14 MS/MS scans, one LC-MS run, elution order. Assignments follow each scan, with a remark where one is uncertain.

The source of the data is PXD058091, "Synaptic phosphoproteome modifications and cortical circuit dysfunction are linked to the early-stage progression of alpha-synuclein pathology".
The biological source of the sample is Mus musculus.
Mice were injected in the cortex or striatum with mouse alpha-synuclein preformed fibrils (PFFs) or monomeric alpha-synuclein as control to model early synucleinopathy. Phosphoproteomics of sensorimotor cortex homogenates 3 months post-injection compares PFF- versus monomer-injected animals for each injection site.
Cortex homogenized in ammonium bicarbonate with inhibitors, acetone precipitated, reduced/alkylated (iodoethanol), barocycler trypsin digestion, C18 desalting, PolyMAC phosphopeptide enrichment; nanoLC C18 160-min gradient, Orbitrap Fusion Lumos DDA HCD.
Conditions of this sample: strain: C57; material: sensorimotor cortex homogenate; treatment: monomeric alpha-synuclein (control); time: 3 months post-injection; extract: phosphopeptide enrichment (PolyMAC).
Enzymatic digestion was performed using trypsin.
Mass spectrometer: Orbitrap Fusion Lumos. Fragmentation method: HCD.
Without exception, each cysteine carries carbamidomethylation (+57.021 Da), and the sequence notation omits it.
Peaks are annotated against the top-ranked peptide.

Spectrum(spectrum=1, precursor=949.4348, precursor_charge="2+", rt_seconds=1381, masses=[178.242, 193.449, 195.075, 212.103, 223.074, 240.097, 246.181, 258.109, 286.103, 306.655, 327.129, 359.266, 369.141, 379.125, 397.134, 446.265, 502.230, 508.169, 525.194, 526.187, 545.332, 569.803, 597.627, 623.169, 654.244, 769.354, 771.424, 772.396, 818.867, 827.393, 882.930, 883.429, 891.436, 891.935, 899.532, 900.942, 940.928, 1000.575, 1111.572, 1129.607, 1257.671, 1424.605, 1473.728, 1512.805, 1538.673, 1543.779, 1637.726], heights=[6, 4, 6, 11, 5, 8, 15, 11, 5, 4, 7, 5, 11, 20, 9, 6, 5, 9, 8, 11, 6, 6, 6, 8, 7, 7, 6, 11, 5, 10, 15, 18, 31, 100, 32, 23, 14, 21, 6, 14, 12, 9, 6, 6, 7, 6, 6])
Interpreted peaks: b2-H2O (240.097), y2 (246.181), b2 (258.109), b3-H3PO4 (327.129), y3 (359.266), y5 (545.332), b5-H2O (623.169), b15-H3PO4^2 (827.393), y8 (899.532), precursor-NH3^2 (940.928), y9 (1000.575), y10 (1129.607), y11 (1257.671), y13 (1473.728)
ID: QES[Phospho]SEQETPTRGELVK - 0.90 or QESS[Phospho]EQETPTRGELVK - 0.05
Chemical formula: C74H125N22O34P; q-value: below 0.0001; Observed mass: 1896.855 Da; Residues whose order the peaks leave open: Q1-E2, S4-E5, P9-R11, G12-E13, V15-K16

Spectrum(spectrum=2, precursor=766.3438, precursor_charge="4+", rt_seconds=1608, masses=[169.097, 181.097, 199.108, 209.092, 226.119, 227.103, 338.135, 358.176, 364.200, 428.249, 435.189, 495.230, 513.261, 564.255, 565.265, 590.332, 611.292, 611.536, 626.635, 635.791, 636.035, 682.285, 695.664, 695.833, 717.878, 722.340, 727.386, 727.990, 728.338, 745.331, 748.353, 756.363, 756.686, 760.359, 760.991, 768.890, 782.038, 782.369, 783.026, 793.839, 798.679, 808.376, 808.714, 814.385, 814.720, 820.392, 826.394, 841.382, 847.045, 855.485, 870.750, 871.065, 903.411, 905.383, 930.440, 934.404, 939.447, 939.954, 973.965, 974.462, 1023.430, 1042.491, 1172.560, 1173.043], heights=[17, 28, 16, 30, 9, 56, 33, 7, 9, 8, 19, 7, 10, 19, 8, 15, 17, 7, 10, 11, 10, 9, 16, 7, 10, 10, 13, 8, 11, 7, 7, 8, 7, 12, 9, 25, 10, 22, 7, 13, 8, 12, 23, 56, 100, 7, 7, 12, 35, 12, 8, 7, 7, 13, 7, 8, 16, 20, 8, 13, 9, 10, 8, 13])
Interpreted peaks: a2 (199.108), b2-H2O (209.092), b2 (227.103), b3-H2O (338.135), internal PPY (358.176), y6^2 (364.200), y7^2 (428.249), b4-H2O (435.189), y5 (590.332), y16^3 (626.635), y6 (727.386), y18^3 (727.990), y13^2 (768.890), y14^2 (826.394), y21^3 (847.045), y7 (855.485), y16-H2O^2 (930.440), y16^2 (939.447), y16^2+i (939.954), y17-H3PO4^2 (973.965), y17-H3PO4^2+i (974.462), y18-H3PO4^2 (1042.491), y20-H3PO4^2 (1172.560)
ID: EPEPAPPYHS[Phospho]PEDSRDHADKHGCIIK - 0.90
Chemical formula: C128H193N38O46PS; Observed mass: 3061.346 Da; Residues whose order the peaks leave open: E1-P2, E3-A5, P6-Y8, H9-S10, P11-E12, S14-D19, G22-K26

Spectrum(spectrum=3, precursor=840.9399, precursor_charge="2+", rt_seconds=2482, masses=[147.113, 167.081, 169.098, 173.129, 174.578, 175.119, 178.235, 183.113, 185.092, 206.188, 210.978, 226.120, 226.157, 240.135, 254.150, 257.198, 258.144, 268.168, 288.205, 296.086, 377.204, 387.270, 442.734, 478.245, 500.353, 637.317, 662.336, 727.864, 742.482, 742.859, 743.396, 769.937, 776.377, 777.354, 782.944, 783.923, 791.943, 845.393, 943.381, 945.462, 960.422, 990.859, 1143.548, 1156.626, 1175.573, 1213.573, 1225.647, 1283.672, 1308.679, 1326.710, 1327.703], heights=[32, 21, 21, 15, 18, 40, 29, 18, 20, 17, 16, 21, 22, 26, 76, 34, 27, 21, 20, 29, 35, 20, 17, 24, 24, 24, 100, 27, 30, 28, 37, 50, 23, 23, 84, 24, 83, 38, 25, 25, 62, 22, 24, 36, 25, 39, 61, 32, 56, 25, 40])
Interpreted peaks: y1 (175.119), b2 (257.198), y2 (288.205), y3 (387.270), y4 (500.353), y6 (742.482), precursor-H3PO4^2 (791.943), y10 (1156.626), y11-H3PO4 (1225.647), y12-H3PO4 (1326.710), y12-H3PO4+i (1327.703)
ID: KKTS[Phospho]GNQDEILVIR - 0.95
Chemical formula: C68H122N21O26P; Observed mass: 1679.865 Da; Residues whose order the peaks leave open: T3-S4, G5-D8, E9-I10

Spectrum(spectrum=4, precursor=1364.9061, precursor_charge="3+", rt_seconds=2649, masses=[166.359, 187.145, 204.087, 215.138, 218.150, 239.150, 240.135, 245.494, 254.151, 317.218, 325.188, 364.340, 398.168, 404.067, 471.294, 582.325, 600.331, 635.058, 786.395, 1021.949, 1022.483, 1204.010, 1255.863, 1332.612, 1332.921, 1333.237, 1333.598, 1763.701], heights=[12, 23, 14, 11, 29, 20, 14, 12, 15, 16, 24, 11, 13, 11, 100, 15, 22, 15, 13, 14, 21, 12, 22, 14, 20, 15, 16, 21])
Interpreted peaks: a2 (187.145), b2 (215.138), y2 (218.150), internal PGV (254.151), y3 (317.218), b3-H2O (325.188), b4 (471.294), b5-H2O (582.325), b5 (600.331), b7 (786.395)
ID: TLQKEADEEDSDEETSYPERSEQEEELES[Phospho]EPGVAK - 0.15 or TLQKEADEEDSDEETSYPERS[Phospho]EQEEELESEPGVAK - 0.10 or TLQKEADEEDSDEETS[Phospho]YPERSEQEEELESEPGVAK - 0.10 or TLQKEADEEDS[Phospho]DEETSYPERSEQEEELESEPGVAK - 0.10
Observed mass: 4091.696 Da

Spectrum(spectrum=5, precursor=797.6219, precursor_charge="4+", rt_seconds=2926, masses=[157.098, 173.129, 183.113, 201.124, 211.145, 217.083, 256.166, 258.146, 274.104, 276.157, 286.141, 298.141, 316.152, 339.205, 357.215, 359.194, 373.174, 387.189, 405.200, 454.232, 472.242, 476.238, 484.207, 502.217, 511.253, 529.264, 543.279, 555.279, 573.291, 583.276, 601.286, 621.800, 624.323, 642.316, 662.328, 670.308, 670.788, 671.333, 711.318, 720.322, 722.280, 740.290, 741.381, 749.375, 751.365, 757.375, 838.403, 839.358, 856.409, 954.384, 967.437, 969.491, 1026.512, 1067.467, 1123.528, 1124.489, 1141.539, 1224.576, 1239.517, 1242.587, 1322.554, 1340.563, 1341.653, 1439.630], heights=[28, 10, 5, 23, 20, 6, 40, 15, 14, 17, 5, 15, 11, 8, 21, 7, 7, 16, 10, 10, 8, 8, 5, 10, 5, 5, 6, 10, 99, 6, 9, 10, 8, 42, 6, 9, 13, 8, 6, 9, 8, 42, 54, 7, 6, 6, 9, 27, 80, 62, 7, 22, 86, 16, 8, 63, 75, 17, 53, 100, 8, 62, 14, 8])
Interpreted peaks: internal GVE (286.141), internal VES-H2O (298.141), internal VES (316.152), internal GVES (373.174), b8 (741.381), y14^2 (856.409), b11 (1026.512), b13-H2O (1224.576), b13 (1242.587)
ID: AGAEEIIGGVESEPHSRPYMAY[Phospho]VNTSSKK - 0.15 or AGAEEIIGGVESEPHSRPY[Phospho]MAYVNTSSKK - 0.10
Observed mass: 3186.458 Da

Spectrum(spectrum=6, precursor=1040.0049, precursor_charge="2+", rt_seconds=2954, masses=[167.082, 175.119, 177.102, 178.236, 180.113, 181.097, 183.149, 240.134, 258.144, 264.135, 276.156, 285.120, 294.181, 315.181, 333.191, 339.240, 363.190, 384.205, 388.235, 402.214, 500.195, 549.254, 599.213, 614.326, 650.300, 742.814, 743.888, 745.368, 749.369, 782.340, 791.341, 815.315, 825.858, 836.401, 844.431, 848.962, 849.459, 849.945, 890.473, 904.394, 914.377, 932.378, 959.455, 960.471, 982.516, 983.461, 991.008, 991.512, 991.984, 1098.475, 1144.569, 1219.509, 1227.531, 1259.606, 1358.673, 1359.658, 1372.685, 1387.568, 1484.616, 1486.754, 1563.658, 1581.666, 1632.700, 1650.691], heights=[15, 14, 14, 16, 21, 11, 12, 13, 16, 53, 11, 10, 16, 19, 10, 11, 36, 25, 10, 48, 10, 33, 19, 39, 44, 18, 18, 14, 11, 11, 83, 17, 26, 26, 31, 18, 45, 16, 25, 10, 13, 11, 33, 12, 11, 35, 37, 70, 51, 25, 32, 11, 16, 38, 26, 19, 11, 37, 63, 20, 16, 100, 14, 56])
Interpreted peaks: y1 (175.119), b3-H3PO4 (285.120), internal PIK (339.240), y3 (388.235), y5 (614.326), y13^2 (743.888), y6 (745.368), y7 (844.431), y15^2 (848.962), y16-H3PO4^2 (890.473), y8 (959.455), precursor-H3PO4^2 (991.008), precursor-H3PO4^2+i (991.512), y10 (1144.569), y11 (1259.606), y12 (1358.673), y13 (1486.754)
ID: SNT[Phospho]PIKVDGKDVMPEVNR - 0.80 or S[Phospho]NTPIKVDGKDVMPEVNR - 0.20
Observed mass: 2077.995 Da

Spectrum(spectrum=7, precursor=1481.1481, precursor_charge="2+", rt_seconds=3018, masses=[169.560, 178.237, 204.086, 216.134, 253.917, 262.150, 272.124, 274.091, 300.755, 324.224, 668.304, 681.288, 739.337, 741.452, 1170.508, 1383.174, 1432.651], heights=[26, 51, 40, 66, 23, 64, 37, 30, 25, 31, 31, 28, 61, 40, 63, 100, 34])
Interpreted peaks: y2 (262.150), b3-H2O (272.124), y5 (668.304), y6 (739.337), b7 (741.452), y10 (1170.508)
ID: TTSKPLIS[Phospho]VTAQS[Phospho]STESTQDAYQDSR - 0.10 or TTSKPLISVTAQS[Phospho]S[Phospho]TESTQDAYQDSR - 0.10 or TTSKPLIS[Phospho]VTAQSS[Phospho]TESTQDAYQDSR - 0.05 or TTSKPLISVT[Phospho]AQS[Phospho]STESTQDAYQDSR - 0.05
Observed mass: 2960.282 Da

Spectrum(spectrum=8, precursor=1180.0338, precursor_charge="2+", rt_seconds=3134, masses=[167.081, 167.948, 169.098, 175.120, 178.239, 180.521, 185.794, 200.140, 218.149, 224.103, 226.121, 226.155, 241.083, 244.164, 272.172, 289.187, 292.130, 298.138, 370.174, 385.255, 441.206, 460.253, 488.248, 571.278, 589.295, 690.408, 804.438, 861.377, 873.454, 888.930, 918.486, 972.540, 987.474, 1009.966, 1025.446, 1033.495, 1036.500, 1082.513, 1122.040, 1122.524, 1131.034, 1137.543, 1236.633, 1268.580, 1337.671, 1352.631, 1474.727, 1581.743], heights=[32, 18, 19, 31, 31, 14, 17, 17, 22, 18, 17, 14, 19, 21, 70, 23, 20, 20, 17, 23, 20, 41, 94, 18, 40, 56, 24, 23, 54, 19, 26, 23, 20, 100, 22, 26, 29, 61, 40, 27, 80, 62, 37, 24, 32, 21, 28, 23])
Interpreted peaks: y2-H2O (200.140), y2 (218.149), y3 (289.187), y5 (460.253), y6-H2O (571.278), y6 (589.295), y9 (873.454), b10-H3PO4 (1025.446), y10 (1036.500), precursor-H3PO4^2 (1131.034), y11 (1137.543), y12 (1236.633), y13 (1337.671), y14 (1474.727)
ID: S[Phospho]DVSDISTHTVTYGNIEGNAAK - 0.65 or SDVS[Phospho]DISTHTVTYGNIEGNAAK - 0.15 or SDVSDIS[Phospho]THTVTYGNIEGNAAK - 0.05
Observed mass: 2358.053 Da

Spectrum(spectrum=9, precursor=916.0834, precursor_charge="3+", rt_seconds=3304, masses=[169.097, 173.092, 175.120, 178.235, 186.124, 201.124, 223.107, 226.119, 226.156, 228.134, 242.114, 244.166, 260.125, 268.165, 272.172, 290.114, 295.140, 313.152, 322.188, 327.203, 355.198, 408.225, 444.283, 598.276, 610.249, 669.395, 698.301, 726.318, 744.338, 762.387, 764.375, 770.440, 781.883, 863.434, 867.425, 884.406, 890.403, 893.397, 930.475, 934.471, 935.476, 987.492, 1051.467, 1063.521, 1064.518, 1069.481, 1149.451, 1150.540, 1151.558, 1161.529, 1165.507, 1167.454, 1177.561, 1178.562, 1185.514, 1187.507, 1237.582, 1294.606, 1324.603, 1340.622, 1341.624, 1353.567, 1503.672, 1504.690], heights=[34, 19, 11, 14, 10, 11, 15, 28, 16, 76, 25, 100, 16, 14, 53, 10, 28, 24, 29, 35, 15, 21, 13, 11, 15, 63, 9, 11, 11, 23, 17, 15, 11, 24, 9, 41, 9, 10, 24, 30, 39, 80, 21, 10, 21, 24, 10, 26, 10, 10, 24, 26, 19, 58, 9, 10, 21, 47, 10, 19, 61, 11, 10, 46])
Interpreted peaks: b2 (173.092), y2-H2O (226.156), b3-H2O (242.114), y2 (244.166), b3 (260.125), internal PAV (268.165), internal PQS-H2O (295.140), internal PQS (313.152), b4-H2O (355.198), y4 (444.283), y6 (669.395), y7 (770.440), y8 (930.475), y9 (987.492), y10 (1150.540), b12-H2O (1167.454), y23^2 (1187.507), y11 (1237.582), y12 (1294.606), b14 (1353.567)
ID: TASISSS[Phospho]PSEGTPAVGSYGCTPQSLPK - 0.55 or TASISS[Phospho]SPSEGTPAVGSYGCTPQSLPK - 0.15 or TASISSSPSEGT[Phospho]PAVGSYGCTPQSLPK - 0.15 or TASISSSPS[Phospho]EGTPAVGSYGCTPQSLPK - 0.10
Observed mass: 2745.228 Da
Probable co-eluting peptide: INVYYNEATGGNYVPR [z=2] - y1 (175.120), b2 (228.134), y2 (272.172), b3 (327.203), y7 (762.387), y8 (863.434), y9 (934.471), y10 (1063.521), y11 (1177.561), y12 (1340.622)

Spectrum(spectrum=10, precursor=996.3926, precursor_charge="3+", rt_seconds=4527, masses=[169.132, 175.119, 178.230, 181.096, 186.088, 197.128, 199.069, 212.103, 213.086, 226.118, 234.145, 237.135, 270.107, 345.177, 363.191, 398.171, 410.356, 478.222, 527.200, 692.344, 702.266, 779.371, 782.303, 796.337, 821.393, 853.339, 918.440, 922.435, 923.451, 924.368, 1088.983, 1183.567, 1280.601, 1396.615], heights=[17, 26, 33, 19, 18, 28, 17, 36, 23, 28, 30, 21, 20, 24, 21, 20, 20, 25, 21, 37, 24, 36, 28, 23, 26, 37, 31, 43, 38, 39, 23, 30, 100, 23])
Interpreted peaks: y2 (234.145), y3-H2O (345.177), y3 (363.191), b5-H3PO4 (398.171), y4 (478.222), b6-H3PO4 (527.200), y6 (692.344), y7 (821.393), y8 (922.435), y10 (1183.567), y11 (1280.601)
ID: GAES[Phospho]AES[Phospho]ADAAIMNNDPNFTETIDESK - 0.90
Chemical formula: C115H181N31O56P2S; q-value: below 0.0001; Observed mass: 2986.156 Da; Residues whose order the peaks leave open: G1-D16, N18-F19, T22-I23, S26-K27

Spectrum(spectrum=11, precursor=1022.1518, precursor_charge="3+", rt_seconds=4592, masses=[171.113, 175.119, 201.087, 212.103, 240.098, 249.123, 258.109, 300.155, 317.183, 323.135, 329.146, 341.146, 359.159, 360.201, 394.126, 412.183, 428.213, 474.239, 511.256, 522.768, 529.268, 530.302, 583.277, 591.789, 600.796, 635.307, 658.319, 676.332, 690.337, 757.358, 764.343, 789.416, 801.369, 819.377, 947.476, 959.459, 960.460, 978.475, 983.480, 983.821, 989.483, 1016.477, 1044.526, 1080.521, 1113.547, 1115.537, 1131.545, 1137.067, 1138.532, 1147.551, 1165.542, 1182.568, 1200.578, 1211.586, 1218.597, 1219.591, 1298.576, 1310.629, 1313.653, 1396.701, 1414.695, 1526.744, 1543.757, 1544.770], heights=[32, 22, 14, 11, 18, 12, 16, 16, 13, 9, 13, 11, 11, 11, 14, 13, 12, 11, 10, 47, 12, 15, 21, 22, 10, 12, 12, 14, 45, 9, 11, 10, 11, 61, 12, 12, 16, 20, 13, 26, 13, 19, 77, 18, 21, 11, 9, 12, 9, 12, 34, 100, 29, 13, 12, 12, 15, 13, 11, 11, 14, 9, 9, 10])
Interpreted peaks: b2 (171.113), y1 (175.119), internal AE (201.087), internal EQ-H2O (240.098), internal TF (249.123), internal EQ (258.109), b3 (300.155), internal AEQ (329.146), internal EQT-H2O (341.146), internal EQT (359.159), y3 (360.201), internal DDY (394.126), b4 (428.213), y8^2 (474.239), b5-H2O (511.256), y9^2 (522.768), b5 (529.268), y5 (530.302), y11-H3PO4^2 (600.796), b6-H2O (658.319), b6 (676.332), y6 (690.337), b7 (789.416), y7-H2O (801.369), y7 (819.377), y8 (947.476), y16^2 (959.459), precursor-H3PO4^3 (989.483), precursor-NH3^3 (1016.477), y9 (1044.526), y10-H3PO4 (1113.547), y19^2 (1138.532), b10 (1147.551), y11-H3PO4 (1200.578), y21-H3PO4^2 (1219.591), y11 (1298.576), b11 (1310.629), y12-H3PO4 (1313.653), b25-H3PO4^2 (1396.701), y13-H3PO4 (1414.695), y14-H3PO4 (1543.757), y14-H3PO4+i (1544.770)
ID: VAEQTFIKDDYLETLSS[Phospho]PKECGLGQR - 0.90 or VAEQTFIKDDYLETLS[Phospho]SPKECGLGQR - 0.05
Chemical formula: C129H207N34O48PS; Observed mass: 3063.434 Da; Residues whose order the peaks leave open: V1-A2, K8-D10, L12-L15, S16-S17, G22-L23, G24-Q25

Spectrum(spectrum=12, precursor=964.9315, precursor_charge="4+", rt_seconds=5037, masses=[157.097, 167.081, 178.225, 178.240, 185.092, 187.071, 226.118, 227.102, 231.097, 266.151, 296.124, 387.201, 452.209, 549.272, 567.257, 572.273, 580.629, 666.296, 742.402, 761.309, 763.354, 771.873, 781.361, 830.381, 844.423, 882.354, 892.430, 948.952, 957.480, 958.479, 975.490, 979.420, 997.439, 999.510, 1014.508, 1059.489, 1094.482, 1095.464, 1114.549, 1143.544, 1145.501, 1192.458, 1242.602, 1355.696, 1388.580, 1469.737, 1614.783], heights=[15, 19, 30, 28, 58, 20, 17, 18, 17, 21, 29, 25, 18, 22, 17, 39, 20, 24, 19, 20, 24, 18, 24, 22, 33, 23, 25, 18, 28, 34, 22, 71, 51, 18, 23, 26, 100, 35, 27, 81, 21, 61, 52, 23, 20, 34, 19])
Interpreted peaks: b2 (157.097), y2-H3PO4 (185.092), internal GE (187.071), internal PAG (226.118), internal EP (227.102), internal TE (231.097), b13^2 (572.273), b21-NH3^2 (948.952), b11 (957.480), b12 (1014.508), y10-H3PO4 (1094.482), b13 (1143.544), y10 (1192.458), b14 (1242.602), b15 (1355.696), b16 (1469.737)
ID: VGGAKPAGGDFGEVLNSTANATSTMTTEPPPEQMTES[Phospho]P - 0.85
Chemical formula: C158H251N42O64PS2; Observed mass: 3855.697 Da; Residues whose order the peaks leave open: V1-G2, G3-F11, S17-E28, P29-P38

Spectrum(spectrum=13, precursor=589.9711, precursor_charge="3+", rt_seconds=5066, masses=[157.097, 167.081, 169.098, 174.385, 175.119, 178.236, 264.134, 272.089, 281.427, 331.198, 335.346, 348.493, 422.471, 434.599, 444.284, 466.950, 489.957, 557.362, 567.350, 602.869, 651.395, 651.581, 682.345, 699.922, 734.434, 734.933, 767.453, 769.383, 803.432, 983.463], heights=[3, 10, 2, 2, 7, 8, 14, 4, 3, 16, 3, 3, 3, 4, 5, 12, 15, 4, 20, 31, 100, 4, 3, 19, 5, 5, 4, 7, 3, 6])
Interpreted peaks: internal PA (169.098), y1 (175.119), b3-H3PO4 (272.089), y12^3 (466.950), y9^2 (567.350), y10^2 (602.869), y11^2 (651.395), y12^2 (699.922), y13-H3PO4^2 (734.434), y13-H3PO4^2+i (734.933), y6 (767.453)
ID: SDS[Phospho]PPAPLRPWVPLR - 0.95
Chemical formula: C78H123N22O23P; Observed mass: 1766.891 Da; Residues whose order the peaks leave open: S1-S3, P7-R9, P10-L14

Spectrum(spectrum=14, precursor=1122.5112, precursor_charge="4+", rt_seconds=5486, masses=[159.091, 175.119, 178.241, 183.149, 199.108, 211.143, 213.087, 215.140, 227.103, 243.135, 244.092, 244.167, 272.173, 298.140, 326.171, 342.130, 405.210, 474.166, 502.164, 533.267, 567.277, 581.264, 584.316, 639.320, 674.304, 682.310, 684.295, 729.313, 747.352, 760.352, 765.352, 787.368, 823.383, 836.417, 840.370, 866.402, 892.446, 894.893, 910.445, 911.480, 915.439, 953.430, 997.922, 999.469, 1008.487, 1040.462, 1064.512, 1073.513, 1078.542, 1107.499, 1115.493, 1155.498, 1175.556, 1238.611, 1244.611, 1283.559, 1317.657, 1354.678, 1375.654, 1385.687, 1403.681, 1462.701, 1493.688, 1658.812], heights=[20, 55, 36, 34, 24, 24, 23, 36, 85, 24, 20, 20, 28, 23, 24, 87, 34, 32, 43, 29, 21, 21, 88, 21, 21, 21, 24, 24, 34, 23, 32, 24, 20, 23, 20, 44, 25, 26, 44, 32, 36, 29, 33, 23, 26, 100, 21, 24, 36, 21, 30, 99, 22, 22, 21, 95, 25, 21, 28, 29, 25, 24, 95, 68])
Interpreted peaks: y1 (175.119), a2 (215.140), b2 (243.135), internal PED (342.130), y3 (405.210), y4 (533.267), b6-H3PO4 (567.277), y13^2 (747.352), y6 (765.352), y7 (866.402), y8 (953.430), y17^2 (997.922), b19-NH3^2 (1008.487), y9 (1040.462), b20-H2O^2 (1064.512), y10 (1155.498), b11 (1175.556), y11 (1283.559), b13-H2O (1385.687), b13 (1403.681), y13 (1493.688)
ID: EIAS[Phospho]PSSPVKVEVTITDQALESMPEDCPIQDSSTTMQTER - 0.55 or EIASPSS[Phospho]PVKVEVTITDQALESMPEDCPIQDSSTTMQTER - 0.25 or EIASPS[Phospho]SPVKVEVTITDQALESMPEDCPIQDSSTTMQTER - 0.10
Observed mass: 4486.016 Da